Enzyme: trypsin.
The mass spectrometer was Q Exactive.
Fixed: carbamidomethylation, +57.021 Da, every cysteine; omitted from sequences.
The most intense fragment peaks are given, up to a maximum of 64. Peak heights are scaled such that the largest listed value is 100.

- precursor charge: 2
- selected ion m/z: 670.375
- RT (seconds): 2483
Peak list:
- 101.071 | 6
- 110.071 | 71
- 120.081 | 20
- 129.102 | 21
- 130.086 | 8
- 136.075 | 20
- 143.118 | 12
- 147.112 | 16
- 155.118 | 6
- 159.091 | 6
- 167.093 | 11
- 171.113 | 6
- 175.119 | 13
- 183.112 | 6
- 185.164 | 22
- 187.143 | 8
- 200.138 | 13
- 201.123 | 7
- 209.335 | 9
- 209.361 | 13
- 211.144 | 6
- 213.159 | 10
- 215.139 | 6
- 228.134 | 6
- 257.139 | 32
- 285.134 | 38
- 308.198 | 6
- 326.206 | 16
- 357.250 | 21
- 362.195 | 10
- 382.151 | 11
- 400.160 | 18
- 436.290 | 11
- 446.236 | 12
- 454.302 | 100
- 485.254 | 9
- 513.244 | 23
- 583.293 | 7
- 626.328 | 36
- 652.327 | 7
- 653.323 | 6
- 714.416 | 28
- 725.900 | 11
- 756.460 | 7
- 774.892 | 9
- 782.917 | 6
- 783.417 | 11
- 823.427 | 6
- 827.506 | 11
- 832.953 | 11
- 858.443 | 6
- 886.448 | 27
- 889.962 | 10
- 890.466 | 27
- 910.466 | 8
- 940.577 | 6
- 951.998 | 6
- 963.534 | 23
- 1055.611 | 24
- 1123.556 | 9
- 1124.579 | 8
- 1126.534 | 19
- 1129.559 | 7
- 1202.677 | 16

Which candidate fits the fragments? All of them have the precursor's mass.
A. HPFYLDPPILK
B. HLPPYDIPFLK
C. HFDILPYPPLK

Selected: C, HFDILPYPPLK. For the b and y ions, the match counts are 2 for A, 2 for B and 14 for C.

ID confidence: near certain
Interpreted peaks: 454.302 = y4; 110.071 = Imm-H; 285.134 = b2; 626.328 = b5; 257.139 = a2; 714.416 = y6; 886.448 = b7; 1055.611 = y9; 513.244 = b4; 129.102 = y1-H2O; 357.250 = y3; 136.075 = Imm-Y; 120.081 = Imm-F; 400.160 = b3; 147.112 = y1; 1202.677 = y10; 382.151 = b3-H2O; 827.506 = y7; 436.290 = y4-H2O; 362.195 = b6++; 130.086 = y1-NH3; 858.443 = a7; 308.198 = int. PPL; 211.144 = int. LP; 940.577 = y8